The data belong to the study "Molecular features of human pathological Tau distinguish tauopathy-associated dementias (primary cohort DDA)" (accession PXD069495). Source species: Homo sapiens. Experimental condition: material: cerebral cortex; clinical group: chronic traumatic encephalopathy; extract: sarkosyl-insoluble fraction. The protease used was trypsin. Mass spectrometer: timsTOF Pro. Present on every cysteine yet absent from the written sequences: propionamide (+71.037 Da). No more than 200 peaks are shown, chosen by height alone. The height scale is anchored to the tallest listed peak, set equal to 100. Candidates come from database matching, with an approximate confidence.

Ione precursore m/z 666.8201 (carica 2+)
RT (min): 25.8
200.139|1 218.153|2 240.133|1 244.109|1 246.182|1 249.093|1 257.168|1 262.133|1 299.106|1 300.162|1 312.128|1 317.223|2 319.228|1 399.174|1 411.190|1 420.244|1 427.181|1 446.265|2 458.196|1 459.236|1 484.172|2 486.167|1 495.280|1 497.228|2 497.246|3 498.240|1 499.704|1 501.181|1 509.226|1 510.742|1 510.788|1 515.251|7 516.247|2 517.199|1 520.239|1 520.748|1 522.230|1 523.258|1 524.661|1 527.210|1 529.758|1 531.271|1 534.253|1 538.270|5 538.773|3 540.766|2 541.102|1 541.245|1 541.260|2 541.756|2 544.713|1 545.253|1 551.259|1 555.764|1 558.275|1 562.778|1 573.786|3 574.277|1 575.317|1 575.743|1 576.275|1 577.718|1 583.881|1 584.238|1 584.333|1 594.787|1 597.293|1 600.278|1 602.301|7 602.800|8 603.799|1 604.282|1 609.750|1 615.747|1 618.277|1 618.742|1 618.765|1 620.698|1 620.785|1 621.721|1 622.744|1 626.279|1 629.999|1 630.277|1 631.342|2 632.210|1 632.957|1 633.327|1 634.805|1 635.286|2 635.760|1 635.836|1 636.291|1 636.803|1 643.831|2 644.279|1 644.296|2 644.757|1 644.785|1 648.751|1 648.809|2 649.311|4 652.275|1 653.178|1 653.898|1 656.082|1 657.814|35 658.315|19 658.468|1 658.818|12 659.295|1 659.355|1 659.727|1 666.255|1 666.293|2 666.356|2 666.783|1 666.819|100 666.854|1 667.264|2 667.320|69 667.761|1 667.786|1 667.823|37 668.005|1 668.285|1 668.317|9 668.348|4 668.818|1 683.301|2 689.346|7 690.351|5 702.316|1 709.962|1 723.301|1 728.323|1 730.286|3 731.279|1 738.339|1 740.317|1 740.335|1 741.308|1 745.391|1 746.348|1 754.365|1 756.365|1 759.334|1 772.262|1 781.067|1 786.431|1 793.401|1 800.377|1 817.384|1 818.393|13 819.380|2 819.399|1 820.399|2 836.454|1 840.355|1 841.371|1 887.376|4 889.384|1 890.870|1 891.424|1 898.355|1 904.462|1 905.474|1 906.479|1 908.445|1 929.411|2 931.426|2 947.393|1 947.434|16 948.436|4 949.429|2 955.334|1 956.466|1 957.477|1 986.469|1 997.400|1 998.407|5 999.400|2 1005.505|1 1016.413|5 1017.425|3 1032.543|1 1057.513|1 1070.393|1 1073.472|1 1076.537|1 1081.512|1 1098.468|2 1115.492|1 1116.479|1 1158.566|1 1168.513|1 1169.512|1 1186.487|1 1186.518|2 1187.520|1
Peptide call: EGAKEEGGEEVAK
Posterior probability: 99%
PTMs: none | Chemical formula: C54H89N15O24 | Monoisotopic mass: 1331.6205 Da | Precursor mass error: +3.9 ppm | Share of listed intensity explained: 68% | Bond coverage: 11 of 12 | Protein: Band 4.1-like protein 3 (EPB41L3, Q9Y2J2) | Location: 899-911 | Protein's organism: Homo sapiens | Neutral mass: 1331.626 Da | Residues whose order the peaks leave open: none
Fragment assignments: 666.819 [p++] | 667.320 [p++ isotope] | 667.823 [p++ 2nd isotope] | 657.814 [p-H2O++] | 658.315 [p-H2O++ isotope] | 947.434 [y9] | 818.393 [y8] | 658.818 [p-H2O++ 2nd isotope] | 602.800 [y12++ isotope] | 602.301 [y12++] | 689.346 [y7] | 515.251 [b5] | 690.351 [y7 isotope] | 1016.413 [b10] | 538.270 [y10++] | 998.407 [b10-H2O] | 948.436 [y9 isotope] | 887.376 [b9] | 538.773 [y10++ isotope] | 1017.425 [b10 isotope] | 573.786 [y11++] | 929.411 [y9-H2O] | 317.223 [y3] | 1186.518 [b12] | 683.301 [b7-H2O] | 1098.468 [b11-NH3] | 497.228 [b5-H2O] | 218.153 [y2] | 644.296 [b6] | 446.265 [y4] | 741.308 [b8-NH3] | 740.317 [b8-H2O] | 558.275 [y5-NH3] | 819.399 [y8 isotope] | 575.317 [y5] | 800.377 [y8-H2O] | 1168.513 [b12-H2O] | 1187.520 [b12 isotope] | 1115.492 [b11] | 1057.513 [y10-H2O] | 200.139 [y2-H2O] | 529.758 [y10-NH3++] | 499.704 [b10-H2O++] | 626.279 [b6-H2O] | 1169.512 [b12-H2O isotope]